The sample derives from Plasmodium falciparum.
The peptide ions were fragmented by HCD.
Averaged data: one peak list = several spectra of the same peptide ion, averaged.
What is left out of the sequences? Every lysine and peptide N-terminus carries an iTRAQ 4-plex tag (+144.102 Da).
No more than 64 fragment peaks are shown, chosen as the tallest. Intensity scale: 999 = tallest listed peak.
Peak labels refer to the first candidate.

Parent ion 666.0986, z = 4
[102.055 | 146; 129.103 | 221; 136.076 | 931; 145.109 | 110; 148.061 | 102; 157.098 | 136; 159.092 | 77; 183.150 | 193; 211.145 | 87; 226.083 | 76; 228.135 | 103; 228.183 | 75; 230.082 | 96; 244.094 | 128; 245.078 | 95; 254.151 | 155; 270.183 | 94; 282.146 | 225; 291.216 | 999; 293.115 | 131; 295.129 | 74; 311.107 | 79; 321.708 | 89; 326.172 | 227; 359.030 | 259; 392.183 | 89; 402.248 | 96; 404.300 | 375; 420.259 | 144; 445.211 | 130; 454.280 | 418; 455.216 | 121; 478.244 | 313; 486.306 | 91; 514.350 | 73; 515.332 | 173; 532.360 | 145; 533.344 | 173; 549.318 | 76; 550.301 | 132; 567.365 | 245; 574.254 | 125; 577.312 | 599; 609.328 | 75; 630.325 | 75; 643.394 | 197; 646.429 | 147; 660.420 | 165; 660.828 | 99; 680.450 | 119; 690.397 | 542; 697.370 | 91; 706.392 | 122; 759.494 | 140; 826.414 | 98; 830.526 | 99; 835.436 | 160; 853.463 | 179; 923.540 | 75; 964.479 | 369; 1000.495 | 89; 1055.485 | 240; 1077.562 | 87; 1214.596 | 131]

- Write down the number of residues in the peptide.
  The peptide has 20 residues.

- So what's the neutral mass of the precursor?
  Using (m/z − 1.00728) × 4, the mass is 2660.365 Da.

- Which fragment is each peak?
  y1 (291.216) | y2 (404.300) | y3 (532.360) | y4 (660.420) | y5 (759.494) | y6 (830.526) | b3 (478.244) | b4 (577.312) | b5 (690.397) | b6 (853.463) | b7 (1000.495) | b9 (1214.596) | y3-H2O (514.350) | y3-NH3 (515.332) | y4-NH3 (643.394) | a4 (549.318) | int PI-CO (183.150) | int PI (211.145) | int VQ (228.135) | int DE (245.078) | int EY (293.115) | int YM(ox) (311.107) | int DPI (326.172) | int PIDE (455.216) | imm(E) (102.055) | imm(Y) (136.076) | tag ion (145.109)

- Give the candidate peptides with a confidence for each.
  GFEVIYM(ox)VDPIDEYAVQQLK, 99%

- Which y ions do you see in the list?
  y1, y2, y3, y4, y5 and y6.

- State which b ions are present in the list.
  b3, b4, b5, b6, b7 and b9.

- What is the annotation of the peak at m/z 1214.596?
  It is b9 at m/z 1214.596: the first 9 residues (GFEVIYMVD), charge 1+.